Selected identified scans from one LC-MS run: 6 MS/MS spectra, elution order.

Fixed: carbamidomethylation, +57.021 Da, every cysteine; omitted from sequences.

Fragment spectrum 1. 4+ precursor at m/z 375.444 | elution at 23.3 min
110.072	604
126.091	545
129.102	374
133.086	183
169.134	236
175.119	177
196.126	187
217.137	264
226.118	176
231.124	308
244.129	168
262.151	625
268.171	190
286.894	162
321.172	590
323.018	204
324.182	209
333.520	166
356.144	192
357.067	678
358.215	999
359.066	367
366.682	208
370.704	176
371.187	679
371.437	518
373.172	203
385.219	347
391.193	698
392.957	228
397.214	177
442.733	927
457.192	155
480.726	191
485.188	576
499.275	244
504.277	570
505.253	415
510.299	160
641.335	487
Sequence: [Acetyl]-KDSELDKHLESR
Conf.: 99%
Next best: none found
Calculated mass: 1497.7423 Da
Bond coverage: 9 of 11
Neutral mass: 1497.747 Da
Peak identities:
- y1, 175.119
- y2, 262.151
- y3, 391.193
- y4, 504.277
- y5, 641.335
- y5²⁺, 321.172
- y6²⁺, 385.219
- y7²⁺, 442.733
- y8²⁺, 499.275
- b3, 373.172
- y4-NH3²⁺, 244.129
- b3-NH3, 356.144
- b4-NH3, 485.188
- precursor-NH3⁴⁺, 371.187
- Imm-H, 110.072
- precursor-NH3⁴⁺ M+1, 371.437

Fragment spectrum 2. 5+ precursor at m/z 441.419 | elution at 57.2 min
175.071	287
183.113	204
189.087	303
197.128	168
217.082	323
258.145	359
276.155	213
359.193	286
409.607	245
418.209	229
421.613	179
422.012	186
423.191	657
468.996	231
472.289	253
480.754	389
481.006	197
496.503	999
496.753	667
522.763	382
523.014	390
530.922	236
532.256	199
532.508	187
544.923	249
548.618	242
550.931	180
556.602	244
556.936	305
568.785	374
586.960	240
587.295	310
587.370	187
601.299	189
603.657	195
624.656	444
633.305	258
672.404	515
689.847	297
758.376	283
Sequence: DSELDKHLESRVEEIM[Oxidation]EK
Conf.: 99%
Next best: none found
Calculated mass: 2202.0474 Da
Bond coverage: 10 of 17
Neutral mass: 2202.059 Da
Peak identities:
- y2, 276.155
- y3, 423.191
- y9²⁺, 568.785
- y10²⁺, 633.305
- y11²⁺, 689.847
- y12²⁺, 758.376
- y13³⁺, 548.618
- y14³⁺, 586.960
- y15³⁺, 624.656
- b14³⁺, 556.602
- y2-H2O, 258.145
- y3-CH4SO, 359.193
- a2, 175.071
- b14³⁺ M+1, 556.936
- y14³⁺ M+1, 587.295

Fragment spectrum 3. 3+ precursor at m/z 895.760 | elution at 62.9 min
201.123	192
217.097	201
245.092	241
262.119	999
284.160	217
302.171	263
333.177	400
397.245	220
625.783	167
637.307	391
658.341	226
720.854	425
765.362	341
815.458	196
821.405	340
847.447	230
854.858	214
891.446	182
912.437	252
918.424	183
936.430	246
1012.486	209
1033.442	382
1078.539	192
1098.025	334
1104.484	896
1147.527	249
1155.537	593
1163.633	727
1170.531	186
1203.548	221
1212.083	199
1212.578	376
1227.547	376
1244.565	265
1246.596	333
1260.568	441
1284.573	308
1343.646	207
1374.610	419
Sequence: FNIDGNNERPSPPPNVDYPLDGEK at M+1
Conf.: 90%
Next best: none found
Calculated mass: 2683.2514 Da
Bond coverage: 11 of 23
Neutral mass: 2684.258 Da (M+1 peak)
Peak identities:
- y3, 333.177
- y6, 658.341
- y7, 821.405
- y8, 936.430
- y11, 1246.596
- y12, 1343.646
- y13²⁺, 720.854
- y18²⁺, 1012.486
- y20²⁺, 1098.025
- y21²⁺, 1155.537
- y22²⁺, 1212.083
- b2, 262.119
- b11, 1244.565
- y8-H2O, 918.424
- b2-NH3, 245.092
- b11-NH3, 1227.547
- b23-H2O²⁺, 1260.568
- y22²⁺ M+1, 1212.578

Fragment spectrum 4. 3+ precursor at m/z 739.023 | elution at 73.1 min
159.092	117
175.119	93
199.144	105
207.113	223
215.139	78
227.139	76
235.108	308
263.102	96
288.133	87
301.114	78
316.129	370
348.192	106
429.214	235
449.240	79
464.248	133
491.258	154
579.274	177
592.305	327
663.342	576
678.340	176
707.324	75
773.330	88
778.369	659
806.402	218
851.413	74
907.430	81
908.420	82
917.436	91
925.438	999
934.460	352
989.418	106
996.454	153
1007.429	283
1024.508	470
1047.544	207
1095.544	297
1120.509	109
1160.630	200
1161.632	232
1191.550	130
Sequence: AYLTEEN[Deamidated]GQIAVFDATNTTR
Conf.: 85%
Next best: AYLTEENGQ[Deamidated]IAVFDATNTTR 10%
These differ only in where the modification sits.
Calculated mass: 2214.0441 Da
Bond coverage: 13 of 19
Neutral mass: 2214.047 Da
Peak identities for the first candidate:
- y1, 175.119
- y4, 491.258
- y5, 592.305
- y6, 663.342
- y7, 778.369
- y8, 925.438
- y9, 1024.508
- y10, 1095.544
- b2, 235.108
- b3, 348.192
- b4, 449.240
- b6, 707.324
- b9, 1007.429
- b10, 1120.509
- b11, 1191.550
- y8-H2O, 907.430
- b9-H2O, 989.418
- a2, 207.113
- int(LT), 215.139
- int(FD), 263.102
- int(N[Deamidated]GQ), 301.114

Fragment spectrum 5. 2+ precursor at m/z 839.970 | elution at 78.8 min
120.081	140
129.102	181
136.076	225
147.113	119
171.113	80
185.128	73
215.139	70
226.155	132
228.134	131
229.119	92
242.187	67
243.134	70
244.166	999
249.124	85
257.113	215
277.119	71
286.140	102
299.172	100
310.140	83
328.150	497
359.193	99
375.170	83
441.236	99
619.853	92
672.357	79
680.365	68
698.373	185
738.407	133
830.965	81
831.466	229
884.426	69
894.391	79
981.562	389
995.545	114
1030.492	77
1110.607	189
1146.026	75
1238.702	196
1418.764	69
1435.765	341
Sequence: [Acetyl]-DVAIKEPLVDVVDPK
Conf.: 99%
Next best: none found
Calculated mass: 1677.9189 Da
Bond coverage: 9 of 14
Neutral mass: 1677.925 Da
Peak identities:
- y1, 147.113
- y2, 244.166
- y3, 359.193
- y6, 672.357
- y9, 981.562
- y10, 1110.607
- y11, 1238.702
- y11²⁺, 619.853
- b2, 257.113
- b3, 328.150
- b4, 441.236
- b6, 698.373
- b13, 1435.765
- y1-H2O, 129.102
- y2-H2O, 226.155
- b3-H2O, 310.140
- b6-H2O, 680.365
- a2, 229.119
- precursor-H2O²⁺, 830.965
- int(VA), 171.113
- int(AI), 185.128
- int(IK), 242.187

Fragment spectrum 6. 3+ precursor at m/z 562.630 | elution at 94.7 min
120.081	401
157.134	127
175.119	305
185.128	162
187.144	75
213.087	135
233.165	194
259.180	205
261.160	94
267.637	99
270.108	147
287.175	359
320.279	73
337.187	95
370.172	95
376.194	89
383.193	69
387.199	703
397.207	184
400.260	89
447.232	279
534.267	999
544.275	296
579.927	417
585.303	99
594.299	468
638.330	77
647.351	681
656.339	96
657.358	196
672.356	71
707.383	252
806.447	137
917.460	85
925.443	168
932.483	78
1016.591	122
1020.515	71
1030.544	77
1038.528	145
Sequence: [Carbamyl]-DKWLAPDGLIFPDR
Conf.: 90%
Next best: none found
Calculated mass: 1684.8573 Da
Bond coverage: 5 of 13
Neutral mass: 1684.868 Da
Peak identities:
- y1, 175.119
- y3, 387.199
- y4, 534.267
- y4²⁺, 267.637
- y5, 647.351
- y8, 932.483
- y3-NH3, 370.172
- b2-NH3, 270.108
- int(LA-CO), 157.134
- int(LA), 185.128
- int(PD), 213.087
- int(IF-CO), 233.165
- int(IF), 261.160
- int(PDGL), 383.193
- int(LAPD), 397.207
- Imm-F, 120.081

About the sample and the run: Organism(s): Homo sapiens. The study maps TNF-alpha signaling in A549 human lung carcinoma cells using SILAC-based quantitative proteomics: a phosphoproteome time course, ubiquitin remnant (diGly) profiling after 5 and 15 min TNF-alpha, and temporal pull-downs of the FLAG-TNF receptor signaling complex. A further SILAC pull-down compares the complex after SPATA2 knockdown with control siRNA. Each run holds a mix of SILAC-labelled conditions. Proteolysis: trypsin. The peptide ions were fragmented by HCD.